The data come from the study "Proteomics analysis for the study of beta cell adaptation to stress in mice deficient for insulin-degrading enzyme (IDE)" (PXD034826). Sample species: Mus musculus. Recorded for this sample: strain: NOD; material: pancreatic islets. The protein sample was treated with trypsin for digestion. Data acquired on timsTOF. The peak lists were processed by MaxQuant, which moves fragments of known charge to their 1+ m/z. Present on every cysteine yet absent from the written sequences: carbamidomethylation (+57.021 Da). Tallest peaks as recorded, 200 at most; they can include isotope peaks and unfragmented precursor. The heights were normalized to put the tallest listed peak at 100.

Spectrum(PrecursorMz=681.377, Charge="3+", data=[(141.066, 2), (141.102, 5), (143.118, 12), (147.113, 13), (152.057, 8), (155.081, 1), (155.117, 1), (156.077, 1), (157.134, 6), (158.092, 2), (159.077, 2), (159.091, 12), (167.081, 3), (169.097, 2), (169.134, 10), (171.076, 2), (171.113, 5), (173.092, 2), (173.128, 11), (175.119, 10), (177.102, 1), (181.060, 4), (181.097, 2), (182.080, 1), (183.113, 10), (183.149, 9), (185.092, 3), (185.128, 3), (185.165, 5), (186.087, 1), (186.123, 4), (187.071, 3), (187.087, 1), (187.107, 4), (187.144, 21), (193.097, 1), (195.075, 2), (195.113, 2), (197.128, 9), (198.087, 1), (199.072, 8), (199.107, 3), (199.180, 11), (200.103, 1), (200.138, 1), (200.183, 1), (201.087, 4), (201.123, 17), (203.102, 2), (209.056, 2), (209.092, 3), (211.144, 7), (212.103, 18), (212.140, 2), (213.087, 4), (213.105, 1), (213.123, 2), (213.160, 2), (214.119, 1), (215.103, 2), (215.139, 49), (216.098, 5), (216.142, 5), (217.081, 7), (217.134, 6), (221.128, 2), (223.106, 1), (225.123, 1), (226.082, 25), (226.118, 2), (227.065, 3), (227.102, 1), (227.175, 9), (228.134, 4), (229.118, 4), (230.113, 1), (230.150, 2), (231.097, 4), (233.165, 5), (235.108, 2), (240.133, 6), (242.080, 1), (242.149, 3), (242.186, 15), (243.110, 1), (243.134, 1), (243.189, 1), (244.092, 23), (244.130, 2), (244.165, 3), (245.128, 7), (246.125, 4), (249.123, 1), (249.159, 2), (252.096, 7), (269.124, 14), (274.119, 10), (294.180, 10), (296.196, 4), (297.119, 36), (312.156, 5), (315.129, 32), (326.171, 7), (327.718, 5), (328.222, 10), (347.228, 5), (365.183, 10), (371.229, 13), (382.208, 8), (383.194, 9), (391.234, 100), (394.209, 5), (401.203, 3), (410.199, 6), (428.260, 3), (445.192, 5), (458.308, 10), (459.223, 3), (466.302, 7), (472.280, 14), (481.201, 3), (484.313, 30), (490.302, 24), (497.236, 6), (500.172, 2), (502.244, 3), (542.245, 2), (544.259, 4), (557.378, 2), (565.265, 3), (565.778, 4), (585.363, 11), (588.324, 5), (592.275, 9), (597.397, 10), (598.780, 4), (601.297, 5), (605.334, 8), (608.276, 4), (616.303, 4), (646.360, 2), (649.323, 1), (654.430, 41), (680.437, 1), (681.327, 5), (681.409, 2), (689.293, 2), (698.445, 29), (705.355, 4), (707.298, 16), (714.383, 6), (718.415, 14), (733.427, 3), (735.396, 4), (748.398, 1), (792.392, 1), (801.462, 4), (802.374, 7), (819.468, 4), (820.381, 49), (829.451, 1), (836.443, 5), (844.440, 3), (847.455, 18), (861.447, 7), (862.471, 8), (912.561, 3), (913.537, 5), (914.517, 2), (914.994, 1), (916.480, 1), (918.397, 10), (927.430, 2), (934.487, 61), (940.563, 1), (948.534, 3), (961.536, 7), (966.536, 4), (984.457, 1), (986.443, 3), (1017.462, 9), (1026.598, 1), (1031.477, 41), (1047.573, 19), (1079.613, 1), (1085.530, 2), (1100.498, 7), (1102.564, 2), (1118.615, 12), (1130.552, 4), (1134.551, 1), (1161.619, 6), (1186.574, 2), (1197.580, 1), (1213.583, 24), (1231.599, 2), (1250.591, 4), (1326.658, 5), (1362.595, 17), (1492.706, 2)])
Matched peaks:
m/z 183.149: a2
m/z 197.128: y2-H2O
m/z 211.144: b2
m/z 215.139: y2
m/z 216.142: y2 13C
m/z 326.171: y3-H2O
m/z 328.222: internal TII
m/z 371.229: internal LKE
m/z 459.223: b8^2+
m/z 472.280: y4
m/z 484.313: internal ILKE
m/z 565.778: b10^2+
m/z 585.363: y5
m/z 592.275: b5
m/z 616.303: b11^2+
m/z 698.445: y6
m/z 705.355: b6
m/z 707.298: internal PEHDLD
m/z 792.392: a7
m/z 802.374: b7-H2O
m/z 820.381: b7
m/z 1031.477: b9
m/z 1130.552: b10
m/z 1213.583: b11-H2O
m/z 1231.599: b11
m/z 1326.658: b12-H2O
Peptide: IPEHDLDPNVTIILKEPV (0.98)
Bond coverage: 12 of 17
From protein: Ribosome-binding protein 1 (Rrbp1, Q99PL5)
Protein positions: 83-100
Observed mass: 2041.109 Da
Order taken from the database: I1-P2, E3-D5, K15-E16, P17-V18